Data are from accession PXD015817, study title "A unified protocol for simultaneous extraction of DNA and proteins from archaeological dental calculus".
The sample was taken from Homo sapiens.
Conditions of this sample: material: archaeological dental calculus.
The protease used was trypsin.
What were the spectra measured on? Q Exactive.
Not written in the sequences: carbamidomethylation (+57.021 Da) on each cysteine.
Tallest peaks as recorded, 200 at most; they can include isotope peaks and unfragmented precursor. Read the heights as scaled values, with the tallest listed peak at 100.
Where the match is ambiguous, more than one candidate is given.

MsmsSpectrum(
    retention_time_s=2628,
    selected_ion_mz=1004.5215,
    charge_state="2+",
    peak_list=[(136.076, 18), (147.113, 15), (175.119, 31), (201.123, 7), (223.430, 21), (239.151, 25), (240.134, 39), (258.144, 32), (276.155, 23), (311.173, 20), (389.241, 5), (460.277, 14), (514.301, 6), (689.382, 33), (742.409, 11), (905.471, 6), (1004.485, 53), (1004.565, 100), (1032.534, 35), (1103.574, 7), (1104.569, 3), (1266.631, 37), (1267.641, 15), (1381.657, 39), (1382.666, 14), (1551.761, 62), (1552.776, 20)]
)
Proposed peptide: ISQKGLDYASQQGTAALQ[+0.9840]K (confidence 0.99)
Modifications: deamidation on Q18
Monoisotopic mass: 2007.0273 Da
Error: +0.6 ppm
Intensity explained: 61%
Cleavages seen: 12 of 18
Measured neutral mass: 2007.028 Da
Residues whose order the peaks leave open: I1-S2, Q3-K4, S10-Q12, G13-A15
Assigned peaks:
Y immonium 136.08
y1 147.11
b2 201.12
y2-H2O 258.14
y2 276.16
b3-H2O 311.17
y3 389.24
y4 460.28
b5 514.30
y7 689.38
b7 742.41
b8 905.47
y10 1032.53
y11 1103.57
y11 isotope 1104.57
y12 1266.63
y12 isotope 1267.64
y13 1381.66
y13 isotope 1382.67
y15 1551.76
y15 isotope 1552.78